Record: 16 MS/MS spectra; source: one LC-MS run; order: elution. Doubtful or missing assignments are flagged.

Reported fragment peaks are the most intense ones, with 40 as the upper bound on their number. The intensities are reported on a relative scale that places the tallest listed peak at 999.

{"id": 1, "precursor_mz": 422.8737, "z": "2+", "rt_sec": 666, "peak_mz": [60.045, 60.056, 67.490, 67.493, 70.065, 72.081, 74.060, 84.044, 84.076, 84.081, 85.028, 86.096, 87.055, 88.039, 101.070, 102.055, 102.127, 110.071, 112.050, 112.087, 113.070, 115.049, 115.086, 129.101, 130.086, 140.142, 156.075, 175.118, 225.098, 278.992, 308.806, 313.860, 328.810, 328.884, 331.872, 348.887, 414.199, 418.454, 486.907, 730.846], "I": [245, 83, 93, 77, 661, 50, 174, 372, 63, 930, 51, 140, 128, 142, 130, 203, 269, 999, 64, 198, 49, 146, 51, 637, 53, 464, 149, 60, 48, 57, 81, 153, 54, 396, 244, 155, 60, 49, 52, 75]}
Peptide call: unassigned

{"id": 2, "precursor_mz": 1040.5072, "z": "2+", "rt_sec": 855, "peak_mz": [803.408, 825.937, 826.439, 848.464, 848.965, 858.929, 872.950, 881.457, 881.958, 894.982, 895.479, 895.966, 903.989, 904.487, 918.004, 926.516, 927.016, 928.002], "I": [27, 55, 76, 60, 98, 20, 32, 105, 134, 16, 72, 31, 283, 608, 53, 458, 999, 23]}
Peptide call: unknown

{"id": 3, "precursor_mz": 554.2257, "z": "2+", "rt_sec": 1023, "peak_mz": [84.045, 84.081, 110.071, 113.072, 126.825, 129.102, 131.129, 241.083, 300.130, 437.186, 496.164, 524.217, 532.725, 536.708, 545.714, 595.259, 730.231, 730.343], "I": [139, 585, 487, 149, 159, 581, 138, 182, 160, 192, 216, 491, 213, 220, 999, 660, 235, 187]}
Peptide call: unknown

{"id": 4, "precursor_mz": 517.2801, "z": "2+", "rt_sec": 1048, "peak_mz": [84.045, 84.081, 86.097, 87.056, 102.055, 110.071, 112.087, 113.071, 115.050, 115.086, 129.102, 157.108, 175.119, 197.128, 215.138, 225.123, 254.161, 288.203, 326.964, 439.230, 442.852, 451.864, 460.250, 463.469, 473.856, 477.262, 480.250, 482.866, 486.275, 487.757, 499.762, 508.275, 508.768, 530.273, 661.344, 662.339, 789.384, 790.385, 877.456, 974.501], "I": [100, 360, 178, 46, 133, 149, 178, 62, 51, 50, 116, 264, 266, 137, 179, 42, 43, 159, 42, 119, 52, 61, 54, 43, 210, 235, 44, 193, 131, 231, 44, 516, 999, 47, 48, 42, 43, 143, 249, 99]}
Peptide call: RPFEK(gg)SR
Conf.: toss-up
Labelled peaks:
- p-NH3++, 508.768
- p-H2O++, 508.275
- y1, 175.119
- y1-H2O, 157.108
- y6, 877.456
- imm. R-NH3, 112.087
- imm. E, 102.055
- y3-H2O, 486.275
- y6++, 439.230
- imm. E-H2O, 84.045
- b4, 530.273
- b2, 254.161

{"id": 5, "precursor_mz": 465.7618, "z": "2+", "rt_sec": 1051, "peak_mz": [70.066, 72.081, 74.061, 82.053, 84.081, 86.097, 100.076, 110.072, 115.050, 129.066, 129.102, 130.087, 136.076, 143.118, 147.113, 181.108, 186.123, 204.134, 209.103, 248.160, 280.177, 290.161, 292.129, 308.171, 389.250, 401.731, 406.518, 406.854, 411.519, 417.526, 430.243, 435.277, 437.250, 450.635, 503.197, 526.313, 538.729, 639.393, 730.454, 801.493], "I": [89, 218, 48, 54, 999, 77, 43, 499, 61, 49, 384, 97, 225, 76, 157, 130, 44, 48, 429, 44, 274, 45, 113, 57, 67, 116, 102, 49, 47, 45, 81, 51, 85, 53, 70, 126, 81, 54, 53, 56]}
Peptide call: AGYLHK(gg)K
Conf.: very likely
Molecular formula: C42H67N13O11 | Protein match: SH3 domain-binding protein 2 (Sh3bp2, Q06649)
Labelled peaks:
- imm. K-NH3, 84.081
- imm. H, 110.072
- y1-H2O, 129.102
- imm. Y, 136.076
- y1, 147.113
- y3, 526.313
- y5++, 401.731
- b3, 292.129
- y1-NH3, 130.087
- y6++, 430.243
- imm. L/I, 86.097
- y2, 389.250
- y4, 639.393
- b2, 129.066

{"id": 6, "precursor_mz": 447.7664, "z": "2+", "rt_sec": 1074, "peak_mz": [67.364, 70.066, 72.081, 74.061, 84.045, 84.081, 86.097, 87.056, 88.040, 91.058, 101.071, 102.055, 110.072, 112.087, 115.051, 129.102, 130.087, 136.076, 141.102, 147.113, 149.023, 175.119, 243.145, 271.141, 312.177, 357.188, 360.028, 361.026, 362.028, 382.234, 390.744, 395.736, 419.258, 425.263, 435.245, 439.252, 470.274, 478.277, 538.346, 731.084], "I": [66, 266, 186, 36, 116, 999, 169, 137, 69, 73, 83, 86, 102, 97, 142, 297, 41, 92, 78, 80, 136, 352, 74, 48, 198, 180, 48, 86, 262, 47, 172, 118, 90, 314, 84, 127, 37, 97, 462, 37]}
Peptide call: (ac)-ASRLLHR
Conf.: toss-up
Labelled peaks:
- y4, 538.346
- y1, 175.119
- y3, 425.263
- y2, 312.177
- b3, 357.188
- imm. L/I, 86.097
- p-NH3++, 439.252
- imm. H, 110.072
- imm. R-NH3, 112.087
- y6-H2O++, 382.234
- b4, 470.274

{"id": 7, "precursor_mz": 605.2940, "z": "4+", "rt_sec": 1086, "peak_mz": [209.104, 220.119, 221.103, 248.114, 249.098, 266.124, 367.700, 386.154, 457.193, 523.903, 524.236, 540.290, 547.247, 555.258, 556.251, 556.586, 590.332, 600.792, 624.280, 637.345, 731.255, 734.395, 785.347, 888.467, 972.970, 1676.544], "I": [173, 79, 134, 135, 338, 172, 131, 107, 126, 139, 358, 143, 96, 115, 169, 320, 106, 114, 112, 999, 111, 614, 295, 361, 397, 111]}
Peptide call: no reliable match

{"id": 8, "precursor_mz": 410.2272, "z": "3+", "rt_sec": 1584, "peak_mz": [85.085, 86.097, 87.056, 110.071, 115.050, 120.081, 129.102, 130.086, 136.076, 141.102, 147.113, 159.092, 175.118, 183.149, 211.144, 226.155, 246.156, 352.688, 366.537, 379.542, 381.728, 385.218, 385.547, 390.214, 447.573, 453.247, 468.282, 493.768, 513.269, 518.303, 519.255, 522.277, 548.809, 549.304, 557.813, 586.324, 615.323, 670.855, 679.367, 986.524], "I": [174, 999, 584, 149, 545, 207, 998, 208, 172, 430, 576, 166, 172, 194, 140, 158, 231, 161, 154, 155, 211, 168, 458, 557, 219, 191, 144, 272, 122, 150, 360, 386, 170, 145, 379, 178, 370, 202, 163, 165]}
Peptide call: KPLEK(gg)EGWK
Conf.: very likely
Molecular formula: C56H89N15O16 | Protein match: Catenin delta-1 (Ctnnd1, P30999)
Labelled peaks:
- imm. L/I, 86.097
- y1-H2O, 129.102
- y1, 147.113
- y3, 390.214
- y4, 519.255
- y1-NH3, 130.086
- imm. W, 159.092
- b2, 226.155
- b4, 468.282

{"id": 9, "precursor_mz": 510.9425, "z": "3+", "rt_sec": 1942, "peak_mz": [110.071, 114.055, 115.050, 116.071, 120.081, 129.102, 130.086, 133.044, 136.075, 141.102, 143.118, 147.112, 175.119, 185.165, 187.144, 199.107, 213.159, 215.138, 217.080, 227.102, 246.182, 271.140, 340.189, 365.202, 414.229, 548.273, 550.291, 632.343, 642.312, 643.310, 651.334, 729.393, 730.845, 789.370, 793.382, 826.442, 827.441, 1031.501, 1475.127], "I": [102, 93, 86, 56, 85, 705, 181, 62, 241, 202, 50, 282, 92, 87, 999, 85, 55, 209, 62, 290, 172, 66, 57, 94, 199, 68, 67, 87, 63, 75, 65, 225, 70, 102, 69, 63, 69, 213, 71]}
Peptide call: unassigned

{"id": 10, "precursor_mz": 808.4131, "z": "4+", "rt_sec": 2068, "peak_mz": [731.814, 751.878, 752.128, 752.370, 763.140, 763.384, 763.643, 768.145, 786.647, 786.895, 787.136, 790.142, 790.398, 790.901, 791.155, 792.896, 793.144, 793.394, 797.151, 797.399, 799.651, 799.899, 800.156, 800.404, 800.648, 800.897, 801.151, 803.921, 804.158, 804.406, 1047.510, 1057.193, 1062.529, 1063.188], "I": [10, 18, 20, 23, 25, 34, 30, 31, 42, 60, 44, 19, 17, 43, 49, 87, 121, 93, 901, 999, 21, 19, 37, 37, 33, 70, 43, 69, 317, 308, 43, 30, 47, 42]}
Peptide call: not identified

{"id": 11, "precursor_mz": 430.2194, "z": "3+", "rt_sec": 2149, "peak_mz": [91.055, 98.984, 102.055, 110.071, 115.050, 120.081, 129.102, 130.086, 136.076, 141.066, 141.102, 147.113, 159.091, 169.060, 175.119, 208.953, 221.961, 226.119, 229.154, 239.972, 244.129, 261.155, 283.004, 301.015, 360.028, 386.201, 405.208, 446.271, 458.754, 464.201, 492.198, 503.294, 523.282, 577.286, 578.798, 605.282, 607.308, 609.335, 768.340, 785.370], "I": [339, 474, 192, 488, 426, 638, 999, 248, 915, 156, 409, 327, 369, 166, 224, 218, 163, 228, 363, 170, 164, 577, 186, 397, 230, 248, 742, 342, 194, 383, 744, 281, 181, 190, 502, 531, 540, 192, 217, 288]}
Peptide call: EGWHLYK(gg)NK
Conf.: very likely
Molecular formula: C59H85N17O16 | Protein match: Macrophage mannose receptor 1 (Mrc1, Q61830)
Labelled peaks:
- y1-H2O, 129.102
- imm. Y, 136.076
- b4-H2O, 492.198
- y2, 261.155
- b5-H2O, 605.282
- imm. H, 110.071
- imm. W, 159.091
- y1, 147.113
- y3, 503.294
- y1-NH3, 130.086
- b6-H2O, 768.340
- y6++, 458.754
- a1, 102.055
- b2-H2O, 169.060
- y2-NH3, 244.129

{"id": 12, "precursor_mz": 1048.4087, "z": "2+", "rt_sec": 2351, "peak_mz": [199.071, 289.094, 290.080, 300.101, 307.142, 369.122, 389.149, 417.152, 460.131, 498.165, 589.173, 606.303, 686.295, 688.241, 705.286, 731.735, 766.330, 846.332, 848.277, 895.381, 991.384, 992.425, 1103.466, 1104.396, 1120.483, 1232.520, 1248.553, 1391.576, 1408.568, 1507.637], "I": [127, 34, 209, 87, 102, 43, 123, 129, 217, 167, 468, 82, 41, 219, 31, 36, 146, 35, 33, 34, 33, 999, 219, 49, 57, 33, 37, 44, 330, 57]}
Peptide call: not identified

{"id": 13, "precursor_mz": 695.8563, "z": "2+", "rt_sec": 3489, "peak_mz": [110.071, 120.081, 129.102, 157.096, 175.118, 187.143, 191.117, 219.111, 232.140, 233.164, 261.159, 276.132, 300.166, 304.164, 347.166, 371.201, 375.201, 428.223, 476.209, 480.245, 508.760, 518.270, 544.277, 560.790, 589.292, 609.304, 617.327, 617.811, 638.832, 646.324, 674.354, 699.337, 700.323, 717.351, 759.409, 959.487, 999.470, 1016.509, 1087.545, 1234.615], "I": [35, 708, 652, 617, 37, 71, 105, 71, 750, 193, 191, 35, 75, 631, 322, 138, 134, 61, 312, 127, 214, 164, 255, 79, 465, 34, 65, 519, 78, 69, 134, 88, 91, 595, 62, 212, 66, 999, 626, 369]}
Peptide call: unassigned

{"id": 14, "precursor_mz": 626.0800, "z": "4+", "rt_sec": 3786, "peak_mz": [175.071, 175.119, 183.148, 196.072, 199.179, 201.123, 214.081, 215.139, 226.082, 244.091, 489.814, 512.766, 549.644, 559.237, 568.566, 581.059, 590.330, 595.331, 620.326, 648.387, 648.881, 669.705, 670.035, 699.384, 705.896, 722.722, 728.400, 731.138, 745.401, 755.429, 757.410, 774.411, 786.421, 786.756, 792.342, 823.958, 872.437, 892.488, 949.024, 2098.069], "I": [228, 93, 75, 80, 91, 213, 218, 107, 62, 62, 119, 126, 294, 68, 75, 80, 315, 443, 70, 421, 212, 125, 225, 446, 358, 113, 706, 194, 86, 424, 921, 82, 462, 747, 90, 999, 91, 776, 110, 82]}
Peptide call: no reliable match

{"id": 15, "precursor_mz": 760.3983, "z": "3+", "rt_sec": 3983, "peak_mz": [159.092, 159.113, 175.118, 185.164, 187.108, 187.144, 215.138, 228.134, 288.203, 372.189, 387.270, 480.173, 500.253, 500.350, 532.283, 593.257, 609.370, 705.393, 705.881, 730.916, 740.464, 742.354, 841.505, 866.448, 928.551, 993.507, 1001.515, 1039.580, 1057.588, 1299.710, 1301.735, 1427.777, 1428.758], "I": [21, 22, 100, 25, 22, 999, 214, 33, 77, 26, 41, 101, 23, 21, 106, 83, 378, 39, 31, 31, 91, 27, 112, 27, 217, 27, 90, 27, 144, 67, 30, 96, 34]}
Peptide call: not identified

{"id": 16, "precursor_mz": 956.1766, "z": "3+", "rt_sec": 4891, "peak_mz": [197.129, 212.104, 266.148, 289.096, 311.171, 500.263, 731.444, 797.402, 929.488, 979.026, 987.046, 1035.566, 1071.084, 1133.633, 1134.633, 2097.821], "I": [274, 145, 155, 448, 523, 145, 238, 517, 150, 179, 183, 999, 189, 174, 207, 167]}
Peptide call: no reliable match

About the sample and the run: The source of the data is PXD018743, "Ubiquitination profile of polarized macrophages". The sample was sourced from Mus musculus. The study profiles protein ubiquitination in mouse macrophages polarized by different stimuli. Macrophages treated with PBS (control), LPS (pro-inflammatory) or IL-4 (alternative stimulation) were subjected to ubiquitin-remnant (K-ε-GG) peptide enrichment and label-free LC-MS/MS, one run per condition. The proteins underwent trypsin digestion. Instrument: Q Exactive, HCD.